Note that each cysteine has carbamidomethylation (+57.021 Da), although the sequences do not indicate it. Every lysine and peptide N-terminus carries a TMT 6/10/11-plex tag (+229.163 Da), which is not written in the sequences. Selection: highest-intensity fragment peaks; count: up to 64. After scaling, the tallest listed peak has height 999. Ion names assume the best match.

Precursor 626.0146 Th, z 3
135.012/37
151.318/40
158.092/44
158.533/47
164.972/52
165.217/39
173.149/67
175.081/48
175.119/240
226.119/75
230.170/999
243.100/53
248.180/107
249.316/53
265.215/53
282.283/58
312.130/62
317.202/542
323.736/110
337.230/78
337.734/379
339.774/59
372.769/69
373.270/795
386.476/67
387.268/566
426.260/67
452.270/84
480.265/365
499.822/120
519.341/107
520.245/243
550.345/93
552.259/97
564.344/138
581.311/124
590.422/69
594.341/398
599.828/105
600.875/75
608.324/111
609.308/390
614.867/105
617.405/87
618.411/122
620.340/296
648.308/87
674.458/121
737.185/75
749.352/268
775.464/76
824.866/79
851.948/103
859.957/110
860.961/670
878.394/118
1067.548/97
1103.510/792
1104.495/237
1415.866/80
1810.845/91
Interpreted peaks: 175.119: y(1) +R | 520.245: y(6) | 648.308: y(7) +Q | 749.352: y(8) +T | 878.394: y(9) +E | 1103.510: y(11) +PQ | 552.259: y(11)^2 | 317.202: b(1) +S | 674.458: b(2) +K | 337.734: b(2)^2 | 387.268: b(3)^2 +V | 499.822: b(5)^2 +PQ | 564.344: b(6)^2 +E | 614.867: b(7)^2 +T | 158.092: y(1)-NH3 | 620.340: p-NH3^3 | 230.170: intact tag
Sequences that fit:
  SKVPQETQSGGGSR - secure, 99%
Modified residues: only the fixed ones | Calculated monoisotopic mass: 1875.0216 Da | Precursor mass error: +0.2 ppm | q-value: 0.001 | Protein: Latent-transforming growth factor beta-binding protein 1 (LTBP1, Q14766) | Residues: 141-154 | Species: Homo sapiens | Order not shown by the fragments: P4-Q5, S9-S13

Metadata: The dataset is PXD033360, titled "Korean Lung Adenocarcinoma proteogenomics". In terms of species, the sample is from Homo sapiens. Experimental condition: material: lung tissue; clinical group: never-smoker lung adenocarcinoma without EGFR or ALK alteration; extract: tryptic peptides, high-pH reversed-phase fraction, global proteome; fraction: 23. The peptides come from proteins digested with trypsin. The measurements used Q Exactive as the mass spectrometer and HCD for fragmentation.